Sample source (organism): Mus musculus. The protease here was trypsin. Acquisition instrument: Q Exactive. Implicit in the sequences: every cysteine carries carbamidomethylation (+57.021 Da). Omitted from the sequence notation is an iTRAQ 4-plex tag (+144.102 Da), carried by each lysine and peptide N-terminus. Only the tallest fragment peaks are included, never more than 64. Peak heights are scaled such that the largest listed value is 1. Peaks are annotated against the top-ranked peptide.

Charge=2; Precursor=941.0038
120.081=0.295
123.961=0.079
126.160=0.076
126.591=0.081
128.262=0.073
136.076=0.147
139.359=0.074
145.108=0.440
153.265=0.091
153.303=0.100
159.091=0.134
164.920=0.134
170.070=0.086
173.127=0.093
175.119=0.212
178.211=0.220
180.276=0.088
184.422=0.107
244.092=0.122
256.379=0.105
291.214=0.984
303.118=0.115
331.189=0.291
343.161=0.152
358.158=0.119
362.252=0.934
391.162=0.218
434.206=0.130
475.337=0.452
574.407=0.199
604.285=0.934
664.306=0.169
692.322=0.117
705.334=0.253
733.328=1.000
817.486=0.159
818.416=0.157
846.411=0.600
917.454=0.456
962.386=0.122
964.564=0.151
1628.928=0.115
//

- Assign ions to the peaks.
  291.214  y1+
362.252  y2+
475.337  y3+
574.407  y4+
817.486  y6+
964.564  y7+
331.189  b1+
604.285  b4+
733.328  b5+
846.411  b6+
917.454  b7+
705.334  a5+
818.416  a6+
244.092  int. NE
343.161  int. NEV
391.162  int. FNE
120.081  imm. F
159.091  imm. W
145.108  whole tag

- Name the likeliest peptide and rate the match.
  WGTDELAFNEVLAK
Match confidence: 99%
Runners-up: none

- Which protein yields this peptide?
  Annexin A13 (Anxa13, Q99JG3), residues 187 to 200.

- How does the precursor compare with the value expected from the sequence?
  The m/z calculates to 941.0035, so the error is +0.4 ppm.